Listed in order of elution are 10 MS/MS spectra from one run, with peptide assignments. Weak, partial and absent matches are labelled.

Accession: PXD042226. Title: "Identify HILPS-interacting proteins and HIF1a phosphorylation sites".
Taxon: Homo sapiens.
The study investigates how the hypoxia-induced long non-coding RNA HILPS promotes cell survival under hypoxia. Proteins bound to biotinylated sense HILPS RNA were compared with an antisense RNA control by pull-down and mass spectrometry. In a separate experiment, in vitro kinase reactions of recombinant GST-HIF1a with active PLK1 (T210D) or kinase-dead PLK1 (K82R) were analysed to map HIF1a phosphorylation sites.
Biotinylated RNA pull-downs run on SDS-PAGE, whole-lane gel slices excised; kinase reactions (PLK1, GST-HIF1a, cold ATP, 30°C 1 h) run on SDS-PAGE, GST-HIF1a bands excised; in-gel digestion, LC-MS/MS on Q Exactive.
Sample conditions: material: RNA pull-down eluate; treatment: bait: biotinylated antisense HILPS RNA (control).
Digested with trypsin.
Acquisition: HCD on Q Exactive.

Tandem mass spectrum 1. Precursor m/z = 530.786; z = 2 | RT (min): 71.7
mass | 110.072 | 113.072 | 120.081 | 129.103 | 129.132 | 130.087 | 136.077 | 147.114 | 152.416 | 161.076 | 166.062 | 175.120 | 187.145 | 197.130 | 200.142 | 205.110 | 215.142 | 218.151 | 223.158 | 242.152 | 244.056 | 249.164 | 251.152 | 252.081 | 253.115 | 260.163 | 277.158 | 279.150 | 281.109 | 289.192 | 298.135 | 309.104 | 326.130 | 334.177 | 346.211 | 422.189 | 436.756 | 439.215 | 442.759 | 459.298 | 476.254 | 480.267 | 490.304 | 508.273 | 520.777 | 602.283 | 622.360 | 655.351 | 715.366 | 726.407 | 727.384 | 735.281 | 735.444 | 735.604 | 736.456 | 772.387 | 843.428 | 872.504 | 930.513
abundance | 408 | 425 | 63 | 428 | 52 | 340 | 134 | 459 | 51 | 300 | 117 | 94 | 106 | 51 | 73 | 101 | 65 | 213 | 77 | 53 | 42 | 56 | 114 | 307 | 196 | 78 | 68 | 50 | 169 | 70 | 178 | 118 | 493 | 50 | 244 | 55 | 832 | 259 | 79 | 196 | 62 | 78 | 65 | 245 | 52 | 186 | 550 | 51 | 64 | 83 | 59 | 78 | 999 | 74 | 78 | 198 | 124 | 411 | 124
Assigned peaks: 110.072 = imm(H), 129.103 = y1-H2O, 130.087 = y1-NH3, 136.077 = imm(Y), 147.114 = y1, 161.076 = a1, 200.142 = y2-H2O, 218.151 = y2, 223.158 = HL-CO internal, 242.152 = LGA internal, 251.152 = HL internal, 277.158 = LY internal, 289.192 = y3, 298.135 = a2, 326.130 = b2, 334.177 = YLG internal, 346.211 = y4, 436.756 = y8^2+, 439.215 = b3, 459.298 = y5, 602.283 = b4, 622.360 = y6, 715.366 = b5, 735.444 = y7, 772.387 = b6, 843.428 = b7, 872.504 = y8
Proposed peptide: [Carbamidomethyl]-MHLYLGAAK
Posterior probability: 0.85
Mods: carbamidomethylation on the N-terminus; Share of listed intensity explained: 69%; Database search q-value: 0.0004

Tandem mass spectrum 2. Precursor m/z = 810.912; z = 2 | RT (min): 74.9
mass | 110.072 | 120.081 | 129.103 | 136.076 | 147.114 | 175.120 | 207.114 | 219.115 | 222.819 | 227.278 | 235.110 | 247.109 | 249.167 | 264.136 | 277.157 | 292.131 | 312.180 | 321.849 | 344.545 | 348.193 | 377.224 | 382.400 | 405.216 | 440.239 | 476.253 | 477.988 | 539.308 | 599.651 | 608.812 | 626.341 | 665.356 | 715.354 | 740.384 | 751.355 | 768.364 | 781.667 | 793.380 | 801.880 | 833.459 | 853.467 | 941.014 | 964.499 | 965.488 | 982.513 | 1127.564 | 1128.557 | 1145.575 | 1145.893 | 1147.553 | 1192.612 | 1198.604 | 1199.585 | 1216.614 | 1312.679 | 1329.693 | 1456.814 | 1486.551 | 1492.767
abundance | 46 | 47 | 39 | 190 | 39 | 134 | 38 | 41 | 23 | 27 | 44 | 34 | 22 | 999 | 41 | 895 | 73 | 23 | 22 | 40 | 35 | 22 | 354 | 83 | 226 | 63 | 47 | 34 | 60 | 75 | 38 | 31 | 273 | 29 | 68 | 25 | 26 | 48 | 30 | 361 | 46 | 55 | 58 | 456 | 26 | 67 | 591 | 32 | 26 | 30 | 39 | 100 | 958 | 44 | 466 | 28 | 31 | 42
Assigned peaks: 110.072 = imm(H), 136.076 = imm(Y), 175.120 = y1, 207.114 = AY-CO internal, 235.110 = AY internal, 264.136 = a2, 277.157 = YI internal, 292.131 = b2, 312.180 = y2, 348.193 = YIA internal, 377.224 = a3, 405.216 = b3, 440.239 = y3, 476.253 = b4, 539.308 = y4, 608.812 = y10^2+, 626.341 = y5, 665.356 = y11^2+, 740.384 = y6, 768.364 = b6, 853.467 = y7, 964.499 = y8-H2O, 965.488 = y8-NH3, 982.513 = y8, 1127.564 = y9-H2O, 1128.557 = y9-NH3, 1145.575 = y9, 1198.604 = y10-H2O, 1199.585 = y10-NH3, 1216.614 = y10, 1312.679 = y11-NH3, 1329.693 = y11, 1492.767 = y12
Proposed peptide: [Carbamidomethyl]-AYIAYELNSVQHR
Posterior probability: 0.85
Mods: carbamidomethylation on the N-terminus; Share of listed intensity explained: 90%; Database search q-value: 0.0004; Taxon: Homo sapiens

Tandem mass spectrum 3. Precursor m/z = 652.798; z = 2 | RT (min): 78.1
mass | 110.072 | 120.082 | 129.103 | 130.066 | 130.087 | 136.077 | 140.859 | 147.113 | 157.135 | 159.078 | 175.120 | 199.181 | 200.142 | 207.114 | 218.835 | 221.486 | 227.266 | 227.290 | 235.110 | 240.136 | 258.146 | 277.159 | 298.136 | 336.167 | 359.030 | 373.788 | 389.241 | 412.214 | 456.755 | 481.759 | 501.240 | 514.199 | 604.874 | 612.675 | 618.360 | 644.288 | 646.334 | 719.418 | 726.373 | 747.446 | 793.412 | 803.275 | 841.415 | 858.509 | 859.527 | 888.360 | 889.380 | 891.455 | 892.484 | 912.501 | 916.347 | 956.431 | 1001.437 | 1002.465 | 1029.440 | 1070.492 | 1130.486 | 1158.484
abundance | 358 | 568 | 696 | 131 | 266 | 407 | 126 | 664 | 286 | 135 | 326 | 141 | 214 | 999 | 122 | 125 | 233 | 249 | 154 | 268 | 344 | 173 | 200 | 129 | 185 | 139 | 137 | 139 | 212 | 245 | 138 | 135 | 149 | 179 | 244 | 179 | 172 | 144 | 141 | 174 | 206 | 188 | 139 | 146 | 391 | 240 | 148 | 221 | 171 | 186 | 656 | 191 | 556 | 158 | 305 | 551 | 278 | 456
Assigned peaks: 120.082 = imm(F), 129.103 = y1-H2O, 130.087 = y1-NH3, 147.113 = y1, 207.114 = a2, 235.110 = b2, 258.146 = y2-H2O, 389.241 = y3, 412.214 = y7-H2O^2+, 644.288 = p-NH3^2+, 803.275 = b7, 841.415 = y7, 888.360 = a8, 916.347 = b8, 956.431 = y8, 1001.437 = a9, 1029.440 = b9, 1070.492 = y9, 1130.486 = a10, 1158.484 = b10
Proposed peptide: SFNDDAMLIEK plus a sodium ion in place of a proton (+21.982 Da), site not determined
Posterior probability: 0.90
Taxon: Homo sapiens

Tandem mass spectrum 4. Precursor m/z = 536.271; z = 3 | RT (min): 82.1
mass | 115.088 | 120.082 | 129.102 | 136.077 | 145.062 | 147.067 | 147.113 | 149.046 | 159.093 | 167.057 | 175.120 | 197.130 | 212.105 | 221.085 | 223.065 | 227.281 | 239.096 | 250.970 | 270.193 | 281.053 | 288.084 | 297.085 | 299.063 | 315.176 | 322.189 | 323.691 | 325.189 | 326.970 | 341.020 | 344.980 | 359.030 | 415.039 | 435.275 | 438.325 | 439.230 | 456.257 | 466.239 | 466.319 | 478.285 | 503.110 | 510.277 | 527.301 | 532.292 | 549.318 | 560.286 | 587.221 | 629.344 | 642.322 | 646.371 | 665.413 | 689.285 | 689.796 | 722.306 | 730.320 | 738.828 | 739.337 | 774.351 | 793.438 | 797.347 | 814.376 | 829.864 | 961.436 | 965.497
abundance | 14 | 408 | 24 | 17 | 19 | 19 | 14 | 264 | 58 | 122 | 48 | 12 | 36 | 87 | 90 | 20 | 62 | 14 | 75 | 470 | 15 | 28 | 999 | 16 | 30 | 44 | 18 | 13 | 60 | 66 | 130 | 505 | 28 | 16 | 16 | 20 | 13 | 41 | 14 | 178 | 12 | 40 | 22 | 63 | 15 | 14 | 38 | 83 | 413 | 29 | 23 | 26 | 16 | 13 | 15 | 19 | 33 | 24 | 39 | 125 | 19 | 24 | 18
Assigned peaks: 120.082 = imm(F), 175.120 = y1, 315.176 = y5-NH3^2+, 322.189 = y2, 323.691 = y5^2+, 325.189 = b3-NH3, 435.275 = y3, 439.230 = b4-NH3, 456.257 = b4, 510.277 = b5-NH3, 527.301 = b5, 532.292 = y4-NH3, 549.318 = y4, 629.344 = y5-NH3, 642.322 = b6, 646.371 = y5, 793.438 = y6, 797.347 = b7-NH3, 814.376 = b7, 961.436 = b8, 965.497 = y7
Proposed peptide: KVNNADD[Carbamidomethyl]FPNLFR
Posterior probability: 0.90
Mods: carbamidomethylation on D7; Share of listed intensity explained: 29%; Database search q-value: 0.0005; Taxon: Homo sapiens

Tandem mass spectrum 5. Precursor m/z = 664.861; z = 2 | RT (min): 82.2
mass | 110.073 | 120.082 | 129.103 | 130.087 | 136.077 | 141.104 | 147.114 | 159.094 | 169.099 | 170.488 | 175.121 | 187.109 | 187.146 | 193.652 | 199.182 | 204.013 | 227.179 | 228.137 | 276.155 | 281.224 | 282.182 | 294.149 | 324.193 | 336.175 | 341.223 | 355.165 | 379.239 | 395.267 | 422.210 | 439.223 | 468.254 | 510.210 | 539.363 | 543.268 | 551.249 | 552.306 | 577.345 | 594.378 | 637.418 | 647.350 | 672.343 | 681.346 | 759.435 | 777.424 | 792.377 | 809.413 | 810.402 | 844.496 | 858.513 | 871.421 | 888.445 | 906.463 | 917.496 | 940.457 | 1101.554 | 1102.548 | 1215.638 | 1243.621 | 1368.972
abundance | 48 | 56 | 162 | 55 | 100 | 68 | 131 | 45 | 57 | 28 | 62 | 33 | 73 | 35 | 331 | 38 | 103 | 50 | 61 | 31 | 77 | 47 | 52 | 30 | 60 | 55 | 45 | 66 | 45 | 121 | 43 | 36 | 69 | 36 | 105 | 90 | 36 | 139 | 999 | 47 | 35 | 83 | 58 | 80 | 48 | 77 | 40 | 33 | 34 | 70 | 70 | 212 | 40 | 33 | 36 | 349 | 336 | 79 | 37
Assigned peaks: 129.103 = y1-H2O, 130.087 = y1-NH3, 136.077 = imm(Y), 147.114 = y1, 199.182 = a2, 227.179 = b2, 276.155 = y2, 294.149 = N[Ammonia-loss]VP internal, 324.193 = b3, 355.165 = PQE internal, 422.210 = N[Ammonia-loss]VPQ internal, 439.223 = y3, 543.268 = y9-NH3^2+, 552.306 = y4, 681.346 = y5, 777.424 = b7, 792.377 = y6-NH3, 809.413 = y6, 888.445 = y7-H2O, 906.463 = y7, 1102.548 = y9, 1215.638 = y10
Proposed peptide: ILN[Ammonia-loss]VPQELYEK
Posterior probability: 0.70

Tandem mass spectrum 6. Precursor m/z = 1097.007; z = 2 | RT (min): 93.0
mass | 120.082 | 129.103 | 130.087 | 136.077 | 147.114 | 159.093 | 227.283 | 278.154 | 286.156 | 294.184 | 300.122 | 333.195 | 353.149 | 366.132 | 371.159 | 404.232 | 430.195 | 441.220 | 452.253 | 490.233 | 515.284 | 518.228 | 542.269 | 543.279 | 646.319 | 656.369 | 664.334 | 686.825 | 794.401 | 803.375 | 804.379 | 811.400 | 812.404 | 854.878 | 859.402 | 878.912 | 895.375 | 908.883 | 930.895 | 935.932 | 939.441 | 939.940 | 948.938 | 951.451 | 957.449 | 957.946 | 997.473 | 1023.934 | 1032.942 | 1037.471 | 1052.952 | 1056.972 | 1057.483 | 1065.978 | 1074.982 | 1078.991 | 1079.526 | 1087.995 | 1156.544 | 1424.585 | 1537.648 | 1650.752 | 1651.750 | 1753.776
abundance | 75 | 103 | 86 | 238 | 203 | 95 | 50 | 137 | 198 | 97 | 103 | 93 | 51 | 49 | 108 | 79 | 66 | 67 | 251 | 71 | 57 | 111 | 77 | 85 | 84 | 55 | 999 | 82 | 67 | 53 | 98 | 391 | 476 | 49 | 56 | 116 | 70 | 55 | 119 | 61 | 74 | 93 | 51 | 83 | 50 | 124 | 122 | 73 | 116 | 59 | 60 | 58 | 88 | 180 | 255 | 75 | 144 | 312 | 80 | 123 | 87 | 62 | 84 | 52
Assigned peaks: 129.103 = y1-H2O, 130.087 = y1-NH3, 136.077 = imm(Y), 147.114 = y1, 278.154 = y2, 430.195 = b5, 441.220 = y3, 515.284 = a6, 542.269 = y4, 543.279 = b6, 656.369 = b7, 939.441 = y17^2+, 939.940 = y17^2+ isotope, 1037.471 = y9, 1087.995 = p-H2O^2+, 1156.544 = b11, 1424.585 = y12, 1537.648 = y13, 1650.752 = y14, 1651.750 = b16
Proposed peptide: LSDGGLLLSYDGSSYTTYMK and a sodium ion in place of a proton (+21.982 Da), position not fixed by the fragments
Posterior probability: 0.90
Taxon: Homo sapiens

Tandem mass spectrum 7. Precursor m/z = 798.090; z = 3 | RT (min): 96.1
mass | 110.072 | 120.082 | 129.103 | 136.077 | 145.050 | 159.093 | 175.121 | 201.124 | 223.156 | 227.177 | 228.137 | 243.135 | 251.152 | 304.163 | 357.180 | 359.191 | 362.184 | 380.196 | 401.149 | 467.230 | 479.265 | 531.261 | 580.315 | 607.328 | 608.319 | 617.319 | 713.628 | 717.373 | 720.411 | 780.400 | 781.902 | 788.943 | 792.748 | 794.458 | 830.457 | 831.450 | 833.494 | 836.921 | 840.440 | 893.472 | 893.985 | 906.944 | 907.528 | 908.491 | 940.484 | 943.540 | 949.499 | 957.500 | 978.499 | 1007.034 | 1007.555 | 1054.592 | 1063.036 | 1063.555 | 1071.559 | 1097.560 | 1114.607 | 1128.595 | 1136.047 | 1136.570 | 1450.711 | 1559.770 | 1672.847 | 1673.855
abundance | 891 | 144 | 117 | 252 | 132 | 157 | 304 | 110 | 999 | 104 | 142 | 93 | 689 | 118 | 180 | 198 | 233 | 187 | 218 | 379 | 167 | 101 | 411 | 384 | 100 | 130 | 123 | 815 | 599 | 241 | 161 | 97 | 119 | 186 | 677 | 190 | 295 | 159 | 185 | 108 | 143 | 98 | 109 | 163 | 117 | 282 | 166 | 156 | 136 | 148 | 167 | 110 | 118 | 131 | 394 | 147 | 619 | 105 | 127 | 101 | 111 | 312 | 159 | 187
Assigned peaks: 110.072 = imm(H), 136.077 = imm(Y), 175.121 = y1, 223.156 = a2, 227.177 = IL internal, 228.137 = VQ internal, 243.135 = IE internal, 251.152 = b2, 304.163 = y2, 357.180 = EVQ internal, 359.191 = y5^2+, 362.184 = b3-H2O, 380.196 = b3, 467.230 = y3, 479.265 = b4, 580.315 = y4, 607.328 = b5, 717.373 = y5, 720.411 = b6, 780.400 = y13^2+, 781.902 = b14^2+, 830.457 = y6, 833.494 = b7, 836.921 = y14^2+, 893.472 = y15^2+, 943.540 = y7, 957.500 = y16^2+, 1007.034 = y17^2+, 1063.036 = y18-NH3^2+, 1071.559 = y18^2+, 1114.607 = y9, 1559.770 = y13, 1672.847 = y14, 1673.855 = y14 isotope
Proposed peptide: HIEVQILGD[Dehydrated]QYGNILHLYER
Posterior probability: 0.85
Mods: dehydration on D9; Share of listed intensity explained: 73%; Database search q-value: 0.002; Taxon: Homo sapiens

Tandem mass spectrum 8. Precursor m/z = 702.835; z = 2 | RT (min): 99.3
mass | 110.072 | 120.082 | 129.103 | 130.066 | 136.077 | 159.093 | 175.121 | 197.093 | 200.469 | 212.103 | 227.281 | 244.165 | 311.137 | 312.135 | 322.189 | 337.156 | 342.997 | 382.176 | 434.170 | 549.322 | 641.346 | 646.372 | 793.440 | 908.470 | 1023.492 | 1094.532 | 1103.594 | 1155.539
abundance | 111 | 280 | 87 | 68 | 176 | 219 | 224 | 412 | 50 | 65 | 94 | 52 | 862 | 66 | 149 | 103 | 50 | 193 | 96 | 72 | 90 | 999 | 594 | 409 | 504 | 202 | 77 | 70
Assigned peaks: 120.082 = imm(F), 175.121 = y1, 197.093 = b2, 212.103 = PN internal, 311.137 = b3, 322.189 = y2, 382.176 = b4, 549.322 = y4, 646.372 = y5, 793.440 = y6, 908.470 = y7, 1023.492 = y8, 1094.532 = y9
Proposed peptide: VN[Ammonia-loss]NADDFPNLFR
Posterior probability: 0.70

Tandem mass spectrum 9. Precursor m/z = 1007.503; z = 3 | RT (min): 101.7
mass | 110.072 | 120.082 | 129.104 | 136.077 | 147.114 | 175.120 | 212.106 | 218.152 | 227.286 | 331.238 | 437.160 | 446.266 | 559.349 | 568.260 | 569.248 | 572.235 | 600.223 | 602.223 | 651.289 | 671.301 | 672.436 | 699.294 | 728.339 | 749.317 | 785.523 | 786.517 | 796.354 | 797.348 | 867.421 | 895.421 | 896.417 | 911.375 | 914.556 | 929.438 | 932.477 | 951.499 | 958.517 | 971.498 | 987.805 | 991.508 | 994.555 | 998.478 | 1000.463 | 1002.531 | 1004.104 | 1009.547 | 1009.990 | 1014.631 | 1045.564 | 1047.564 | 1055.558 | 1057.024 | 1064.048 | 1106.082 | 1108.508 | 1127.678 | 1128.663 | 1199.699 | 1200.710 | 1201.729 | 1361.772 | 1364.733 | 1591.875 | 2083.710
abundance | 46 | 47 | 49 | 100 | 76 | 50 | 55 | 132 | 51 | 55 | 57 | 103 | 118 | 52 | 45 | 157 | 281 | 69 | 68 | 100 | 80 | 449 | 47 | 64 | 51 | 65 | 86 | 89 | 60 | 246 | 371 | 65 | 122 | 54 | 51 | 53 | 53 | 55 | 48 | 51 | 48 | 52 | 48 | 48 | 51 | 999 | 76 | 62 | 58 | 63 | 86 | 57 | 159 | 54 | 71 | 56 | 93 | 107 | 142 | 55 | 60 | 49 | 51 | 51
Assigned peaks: 110.072 = imm(H), 129.104 = y1-H2O, 136.077 = imm(Y), 147.114 = y1, 212.106 = PGG internal, 218.152 = y2, 331.238 = y3, 437.160 = b4, 446.266 = y4, 559.349 = y5, 572.235 = a5, 600.223 = b5, 671.301 = a6, 672.436 = y6, 699.294 = b6, 785.523 = y7, 796.354 = b7, 867.421 = a8, 895.421 = b8, 914.556 = y8, 1127.678 = y10, 1361.772 = y12
Proposed peptide: MAD[Dehydrated]HYVPVPGGPNNNNYANVELILDIAK
Posterior probability: 0.85
Mods: dehydration on D3; Share of listed intensity explained: 39%; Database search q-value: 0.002; Taxon: Homo sapiens

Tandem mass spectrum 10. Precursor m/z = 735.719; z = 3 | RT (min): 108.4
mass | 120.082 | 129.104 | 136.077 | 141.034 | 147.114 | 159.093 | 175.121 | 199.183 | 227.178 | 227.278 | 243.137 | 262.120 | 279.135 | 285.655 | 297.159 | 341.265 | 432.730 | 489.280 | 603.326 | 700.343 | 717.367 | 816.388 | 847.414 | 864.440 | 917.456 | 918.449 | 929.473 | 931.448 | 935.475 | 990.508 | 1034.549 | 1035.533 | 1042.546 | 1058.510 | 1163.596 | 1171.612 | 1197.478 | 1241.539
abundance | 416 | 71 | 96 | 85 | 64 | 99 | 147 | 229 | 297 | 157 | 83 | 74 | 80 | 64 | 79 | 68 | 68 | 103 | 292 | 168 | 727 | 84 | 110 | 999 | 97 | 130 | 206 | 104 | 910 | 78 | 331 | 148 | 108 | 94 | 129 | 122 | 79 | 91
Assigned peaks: 120.082 = imm(F), 175.121 = y1, 199.183 = a2, 227.178 = b2, 243.137 = EL internal, 262.120 = FN internal, 432.730 = y7^2+, 489.280 = y4, 603.326 = y5, 700.343 = y6-NH3, 717.367 = y6, 847.414 = y7-NH3, 864.440 = y7, 917.456 = y8-H2O, 918.449 = y8-NH3, 929.473 = b8, 935.475 = y8, 1034.549 = y9, 1042.546 = b9, 1163.596 = y10, 1171.612 = b10
Proposed peptide: LLLE[Methyl]AMDELEVAFNNTNVR
Posterior probability: 0.35
Other contenders: LLLEAMDE[Methyl]LEVAFNNTNVR - 0.35; LLLEAMD[Methyl]ELEVAFNNTNVR - 0.15
Taxon: Homo sapiens